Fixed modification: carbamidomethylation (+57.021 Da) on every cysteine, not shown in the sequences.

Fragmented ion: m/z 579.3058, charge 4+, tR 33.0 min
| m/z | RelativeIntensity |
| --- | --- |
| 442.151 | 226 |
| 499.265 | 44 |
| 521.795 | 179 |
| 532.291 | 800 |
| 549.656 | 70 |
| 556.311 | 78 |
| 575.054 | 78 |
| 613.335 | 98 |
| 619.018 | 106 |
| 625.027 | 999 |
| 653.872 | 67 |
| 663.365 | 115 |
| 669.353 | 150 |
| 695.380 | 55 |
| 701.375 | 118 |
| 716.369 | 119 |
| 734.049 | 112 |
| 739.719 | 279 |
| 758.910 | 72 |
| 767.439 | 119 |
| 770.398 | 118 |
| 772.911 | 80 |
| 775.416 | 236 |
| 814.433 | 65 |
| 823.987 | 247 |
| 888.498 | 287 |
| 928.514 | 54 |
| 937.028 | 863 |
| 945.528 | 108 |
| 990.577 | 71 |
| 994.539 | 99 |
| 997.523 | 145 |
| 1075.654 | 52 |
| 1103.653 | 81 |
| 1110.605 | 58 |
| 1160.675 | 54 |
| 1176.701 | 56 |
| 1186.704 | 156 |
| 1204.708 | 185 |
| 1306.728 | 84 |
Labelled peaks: {"625.027": "y_17(3+)", "937.028": "y_17(2+)", "532.291": "y_4", "888.498": "y_16(2+)", "739.719": "y_20(3+)", "823.987": "y_15(2+)", "442.151": "b_4", "669.353": "y_5", "997.523": "y_9", "767.439": "y_14(2+)", "716.369": "b_14(2+)", "770.398": "y_6", "701.375": "y_19(3+)", "663.365": "y_18(3+)", "994.539": "y_18(2+)", "1306.728": "y_12", "772.911": "b_15(2+)", "575.054": "precursor-NH3(4+)", "549.656": "y_15(3+)", "653.872": "y_12(2+)", "814.433": "b_16-H2O(2+)", "1110.605": "y_10", "928.514": "y_17-NH3(2+)", "499.265": "y_9(2+)"}
ID: PDNDPELARPVIGGLTHPYPR
Probability: 0.99
Alternative assignments: none
Molecular formula: C103H160N30O31 | Mass error: +3.2 ppm | Termini: one end was not made by the enzyme

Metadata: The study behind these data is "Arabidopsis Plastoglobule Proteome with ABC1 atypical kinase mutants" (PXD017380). In terms of species, the sample is from Arabidopsis thaliana. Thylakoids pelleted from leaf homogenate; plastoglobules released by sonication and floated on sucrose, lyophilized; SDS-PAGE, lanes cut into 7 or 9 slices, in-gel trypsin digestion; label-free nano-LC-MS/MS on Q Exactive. The proteins underwent trypsin digestion. The instrument in this experiment was Q Exactive.